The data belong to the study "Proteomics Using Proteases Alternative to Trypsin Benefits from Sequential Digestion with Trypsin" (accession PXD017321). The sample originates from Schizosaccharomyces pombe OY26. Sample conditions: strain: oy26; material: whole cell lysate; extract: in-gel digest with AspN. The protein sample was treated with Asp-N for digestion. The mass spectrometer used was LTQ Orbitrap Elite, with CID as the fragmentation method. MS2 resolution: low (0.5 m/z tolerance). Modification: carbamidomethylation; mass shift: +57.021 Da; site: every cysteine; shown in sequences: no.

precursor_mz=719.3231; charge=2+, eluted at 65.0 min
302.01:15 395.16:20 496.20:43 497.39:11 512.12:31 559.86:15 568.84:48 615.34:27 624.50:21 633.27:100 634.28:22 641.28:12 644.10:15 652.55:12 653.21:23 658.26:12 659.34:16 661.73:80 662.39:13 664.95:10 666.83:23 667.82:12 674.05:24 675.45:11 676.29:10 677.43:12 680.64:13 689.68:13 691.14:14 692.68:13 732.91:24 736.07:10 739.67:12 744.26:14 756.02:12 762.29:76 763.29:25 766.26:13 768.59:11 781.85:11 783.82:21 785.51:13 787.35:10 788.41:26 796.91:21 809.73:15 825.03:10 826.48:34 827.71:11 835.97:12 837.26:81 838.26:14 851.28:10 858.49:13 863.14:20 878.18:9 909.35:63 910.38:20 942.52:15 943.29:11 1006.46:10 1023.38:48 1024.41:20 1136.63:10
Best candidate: DGELNFEHTYGR [0.99]
Modifications: none
Calculated monoisotopic mass: 1436.6321 Da
Matched intensity: 47%
Bond coverage: 8 of 11
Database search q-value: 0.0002
Protein's organism: Schizosaccharomyces pombe
Measured neutral mass: 1436.632 Da
Order not fixed by the main ion series: G2-E3, Y10-R12
Explained peaks: 633.27 y(5), 661.73 y(11)²⁺, 762.29 y(6), 909.35 y(7), 568.84 y(9)²⁺, 1023.38 y(8), 496.20 y(4), 512.12 b(5)-NH3 or y(8)²⁺, 763.29 y(6)+i, 634.28 y(5)+i, 910.38 y(7)+i, 395.16 y(3), 1024.41 y(8)+i, 302.01 b(3), 744.26 y(6)-H2O, 658.26 b(6)-H2O, 497.39 y(4)+i, 787.35 b(7)-H2O, 1136.63 y(9)